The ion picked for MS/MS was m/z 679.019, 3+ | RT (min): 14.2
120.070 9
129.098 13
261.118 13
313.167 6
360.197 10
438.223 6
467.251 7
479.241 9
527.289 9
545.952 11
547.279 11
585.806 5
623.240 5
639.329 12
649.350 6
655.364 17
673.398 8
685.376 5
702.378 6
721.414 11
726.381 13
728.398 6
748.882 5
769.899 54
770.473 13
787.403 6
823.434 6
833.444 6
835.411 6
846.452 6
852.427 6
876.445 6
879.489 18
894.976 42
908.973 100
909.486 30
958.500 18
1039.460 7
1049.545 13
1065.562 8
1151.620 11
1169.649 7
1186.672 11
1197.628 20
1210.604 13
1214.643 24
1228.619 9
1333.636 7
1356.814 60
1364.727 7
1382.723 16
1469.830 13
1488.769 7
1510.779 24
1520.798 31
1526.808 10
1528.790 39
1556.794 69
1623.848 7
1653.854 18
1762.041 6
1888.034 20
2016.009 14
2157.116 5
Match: SGRHQFRPTFPASSPYVT
Match confidence: high, 90%
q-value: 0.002
Protein match: Tripeptidyl-peptidase 1 (TPP1, O14773)
Taxon: Homo sapiens
Observed mass: 2034.035 Da
Matched peaks: b16++ at 908.973 | b14 at 1556.794 | b14-H2O++ at 769.899 | a14 at 1528.790 | b16++ M+1 at 909.486 | b10 at 1214.643 | b10-NH3 at 1197.628 | b17++ at 958.500 | b15 at 1653.854 | b12 at 1382.723 | b13-H2O++ at 726.381 | b9-H2O at 1049.545 | int PYV at 360.197 | y1 at 120.070 | y4 at 479.241 | b12-H2O at 1364.727 | b4 at 438.223 | b7-NH3 at 852.427

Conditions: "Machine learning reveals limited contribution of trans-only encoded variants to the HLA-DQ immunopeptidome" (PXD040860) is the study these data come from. Organism of origin: Homo sapiens. Conditions of this sample: run type: fraction series; strain: IHW09075; material: HLA-homozygous B lymphoblastoid cells; medium: RPMI with 15% fetal bovine serum and sodium pyruvate; extract: HLA-DQ-bound peptides (SPVL3 antibody affinity eluate); fraction: RP-HPLC fraction 20. Sample preparation did not include digestion with a protease. MS used: TripleTOF 5600.